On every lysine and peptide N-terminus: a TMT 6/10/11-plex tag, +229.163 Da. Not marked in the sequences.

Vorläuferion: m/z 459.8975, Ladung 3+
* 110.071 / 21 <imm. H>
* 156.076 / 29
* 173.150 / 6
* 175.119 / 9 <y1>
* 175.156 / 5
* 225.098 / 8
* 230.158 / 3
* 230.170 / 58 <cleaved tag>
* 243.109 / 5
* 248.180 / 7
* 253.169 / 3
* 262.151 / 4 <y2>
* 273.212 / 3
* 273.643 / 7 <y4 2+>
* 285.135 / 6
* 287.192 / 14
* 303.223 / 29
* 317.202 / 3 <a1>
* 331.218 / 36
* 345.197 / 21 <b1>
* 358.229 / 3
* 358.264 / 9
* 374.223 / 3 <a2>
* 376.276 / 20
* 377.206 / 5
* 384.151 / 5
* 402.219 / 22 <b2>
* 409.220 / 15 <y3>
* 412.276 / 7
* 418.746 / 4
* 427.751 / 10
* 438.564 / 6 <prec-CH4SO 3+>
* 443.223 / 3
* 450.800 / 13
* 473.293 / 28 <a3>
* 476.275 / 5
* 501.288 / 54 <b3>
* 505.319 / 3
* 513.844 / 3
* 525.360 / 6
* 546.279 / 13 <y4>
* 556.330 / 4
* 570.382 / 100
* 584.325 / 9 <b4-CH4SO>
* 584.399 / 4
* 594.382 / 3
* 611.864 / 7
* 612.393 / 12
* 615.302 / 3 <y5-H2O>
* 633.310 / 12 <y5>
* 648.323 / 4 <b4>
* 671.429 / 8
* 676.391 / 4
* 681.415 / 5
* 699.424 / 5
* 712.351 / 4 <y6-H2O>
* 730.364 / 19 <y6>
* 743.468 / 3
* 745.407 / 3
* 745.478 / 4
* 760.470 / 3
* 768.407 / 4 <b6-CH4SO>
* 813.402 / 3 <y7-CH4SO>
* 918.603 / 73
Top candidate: N(+0.98)GVM(+15.99)PSHFSR
Conf.: firm, 99%
Molecular formula: C56[13C]4H93N16[15N]O18S; Theoretical neutral mass: 1376.6710 Da; Mass error: -0.2 ppm; Explained intensity: 40%; Cleavages seen: 9 of 9; Observed mass: 1376.671 Da

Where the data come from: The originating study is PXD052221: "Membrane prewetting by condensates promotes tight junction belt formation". Taxonomy: Canis lupus familiaris. Sample details: strain: MDCK-II. Digested with trypsin. The data come from Orbitrap Fusion Lumos.